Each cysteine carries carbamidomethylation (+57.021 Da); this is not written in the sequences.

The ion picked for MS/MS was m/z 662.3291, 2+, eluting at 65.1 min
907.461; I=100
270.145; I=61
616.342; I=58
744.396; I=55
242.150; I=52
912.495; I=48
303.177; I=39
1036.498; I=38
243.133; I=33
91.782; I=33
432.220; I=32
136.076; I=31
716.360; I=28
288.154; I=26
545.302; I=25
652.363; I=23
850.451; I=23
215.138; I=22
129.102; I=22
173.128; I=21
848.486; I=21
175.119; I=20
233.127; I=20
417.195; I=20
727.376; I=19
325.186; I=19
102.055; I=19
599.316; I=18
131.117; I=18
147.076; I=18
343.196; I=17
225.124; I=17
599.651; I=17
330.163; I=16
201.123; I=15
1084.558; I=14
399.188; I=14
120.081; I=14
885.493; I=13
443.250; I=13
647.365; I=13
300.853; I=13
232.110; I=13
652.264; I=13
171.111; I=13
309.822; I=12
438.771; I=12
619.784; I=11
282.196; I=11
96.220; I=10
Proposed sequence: SSLEYQALEQR (99%)
Mods: none
Elemental formula: C56H90N16O21
Monoisotopic mass: 1322.6466 Da
Matched intensity: 58%
Cleavages seen: 8 of 10
Protein: Interphotoreceptor matrix proteoglycan 1 (Impg1, Q8R1W8)
Protein positions: 598-608
Species: Mus musculus
Neutral mass: 1322.644 Da
Order not shown by the fragments: S1-L3
Fragment assignments: 102.055 = imm. E; 136.076 = imm. Y; 147.076 = a2; 173.128 = SL-CO internal; 175.119 = y1; 201.123 = SL internal; 215.138 = LE-CO internal; 225.124 = LE-H2O internal; 243.133 = LE internal; 270.145 = b3-H2O; 288.154 = b3; 303.177 = y2; 330.163 = SLE internal; 399.188 = b4-H2O; 417.195 = b4; 432.220 = y3; 545.302 = y4; 599.316 = y5-NH3; 616.342 = y5; 727.376 = y6-NH3; 744.396 = y6; 907.461 = y7; 1036.498 = y8

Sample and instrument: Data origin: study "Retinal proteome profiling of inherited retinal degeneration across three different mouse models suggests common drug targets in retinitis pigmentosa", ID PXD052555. The biological material was derived from Mus musculus. Conditions of this sample: material: retina; genotype: Pde6b rd10 homozygous; health: retinitis pigmentosa model; time: postnatal day 38; setting: dark rearing to postnatal day 28, then cyclic light rearing for 9 days; sex: male. Peptides were produced with trypsin as the protease. Acquisition: HCD on Q Exactive.